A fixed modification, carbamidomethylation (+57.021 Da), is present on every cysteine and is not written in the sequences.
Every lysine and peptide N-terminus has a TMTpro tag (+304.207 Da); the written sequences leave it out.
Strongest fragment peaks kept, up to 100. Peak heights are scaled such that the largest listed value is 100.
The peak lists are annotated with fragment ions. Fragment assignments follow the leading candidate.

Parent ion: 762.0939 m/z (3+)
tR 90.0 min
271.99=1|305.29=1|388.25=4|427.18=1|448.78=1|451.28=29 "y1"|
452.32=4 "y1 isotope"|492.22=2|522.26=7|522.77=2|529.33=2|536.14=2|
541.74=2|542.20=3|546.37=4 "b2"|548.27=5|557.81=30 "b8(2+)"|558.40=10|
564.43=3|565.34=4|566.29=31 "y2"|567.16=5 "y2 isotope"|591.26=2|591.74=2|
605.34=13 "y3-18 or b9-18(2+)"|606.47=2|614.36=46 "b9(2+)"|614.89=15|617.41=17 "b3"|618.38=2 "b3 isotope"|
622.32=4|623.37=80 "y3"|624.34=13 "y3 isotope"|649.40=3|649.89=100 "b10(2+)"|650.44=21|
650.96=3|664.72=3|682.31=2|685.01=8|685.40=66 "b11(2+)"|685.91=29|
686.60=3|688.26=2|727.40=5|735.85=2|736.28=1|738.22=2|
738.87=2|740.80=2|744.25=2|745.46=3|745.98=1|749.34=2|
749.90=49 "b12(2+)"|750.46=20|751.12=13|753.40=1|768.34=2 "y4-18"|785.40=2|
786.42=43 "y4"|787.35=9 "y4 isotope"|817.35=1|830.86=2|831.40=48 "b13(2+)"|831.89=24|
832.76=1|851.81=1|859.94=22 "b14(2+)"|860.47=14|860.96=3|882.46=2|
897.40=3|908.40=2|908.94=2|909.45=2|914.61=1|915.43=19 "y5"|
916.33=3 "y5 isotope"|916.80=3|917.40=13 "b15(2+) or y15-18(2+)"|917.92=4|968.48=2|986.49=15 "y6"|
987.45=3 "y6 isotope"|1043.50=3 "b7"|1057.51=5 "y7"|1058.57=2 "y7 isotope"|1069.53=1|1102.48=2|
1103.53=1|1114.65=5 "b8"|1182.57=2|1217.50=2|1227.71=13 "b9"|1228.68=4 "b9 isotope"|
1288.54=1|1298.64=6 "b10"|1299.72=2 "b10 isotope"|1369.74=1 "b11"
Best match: QIAPSLEAIAAEYGDK
Reliability: 99%
Precursor error: -0.4 ppm
Matched intensity: 71%
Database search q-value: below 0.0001
Species: Streptomyces formicae
Measured neutral mass: 2283.260 Da

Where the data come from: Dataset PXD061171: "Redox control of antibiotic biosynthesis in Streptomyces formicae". The sample material stems from Streptomyces formicae. Sample details: material: whole-cell biomass; medium: SFM agar; time: 5 days growth. The proteins had been digested by trypsin. The measurements used Orbitrap Eclipse as the mass spectrometer and CID for fragmentation. Fragment m/z values are accurate only to about 0.5.